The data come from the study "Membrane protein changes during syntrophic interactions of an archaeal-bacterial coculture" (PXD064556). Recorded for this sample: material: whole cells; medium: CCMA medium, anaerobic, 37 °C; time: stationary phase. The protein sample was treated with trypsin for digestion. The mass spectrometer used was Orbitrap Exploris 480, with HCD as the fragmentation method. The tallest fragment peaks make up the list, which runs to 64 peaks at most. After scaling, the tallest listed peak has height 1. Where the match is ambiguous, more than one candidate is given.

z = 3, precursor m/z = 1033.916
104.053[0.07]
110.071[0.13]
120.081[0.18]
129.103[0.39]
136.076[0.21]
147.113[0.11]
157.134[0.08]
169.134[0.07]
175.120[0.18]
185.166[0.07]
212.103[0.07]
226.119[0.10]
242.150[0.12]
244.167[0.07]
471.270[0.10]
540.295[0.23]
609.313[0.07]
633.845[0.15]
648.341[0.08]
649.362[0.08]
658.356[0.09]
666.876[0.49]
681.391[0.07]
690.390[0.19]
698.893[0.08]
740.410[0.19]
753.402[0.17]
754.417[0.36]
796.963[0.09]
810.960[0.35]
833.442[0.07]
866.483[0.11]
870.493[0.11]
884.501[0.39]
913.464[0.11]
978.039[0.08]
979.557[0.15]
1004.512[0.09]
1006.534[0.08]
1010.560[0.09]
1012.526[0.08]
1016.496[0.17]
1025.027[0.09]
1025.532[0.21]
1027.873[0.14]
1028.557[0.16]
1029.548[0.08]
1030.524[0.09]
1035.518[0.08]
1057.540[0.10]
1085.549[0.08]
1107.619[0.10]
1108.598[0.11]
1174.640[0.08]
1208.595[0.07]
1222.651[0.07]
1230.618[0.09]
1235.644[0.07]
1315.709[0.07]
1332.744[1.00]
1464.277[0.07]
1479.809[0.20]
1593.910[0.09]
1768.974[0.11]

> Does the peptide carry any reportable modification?
No, none to report.

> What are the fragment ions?
175.120 [y(1)], 540.295 [y(4)], 753.402 [y(6)], 866.483 [y(7)], 1107.619 [y(9)], 1332.744 [y(11)], 666.876 [y(11)++], 1479.809 [y(12)], 740.410 [y(12)++], 471.270 [b(4)], 1010.560 [b(9)], 633.845 [b(12)++], 690.390 [b(13)++], 754.417 [b(14)++], 810.960 [b(15)++], 884.501 [b(16)++], 1315.709 [y(11)-NH3], 658.356 [y(11)-NH3++], 226.119 [internal PQ], 242.150 [internal QL], 110.071 [imm. H], 120.081 [imm. F]

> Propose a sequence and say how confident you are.
ERGKPLSELAGQLQLFPQQLINVHVER (99%)

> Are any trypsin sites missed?
The sequence shows 1: after R2.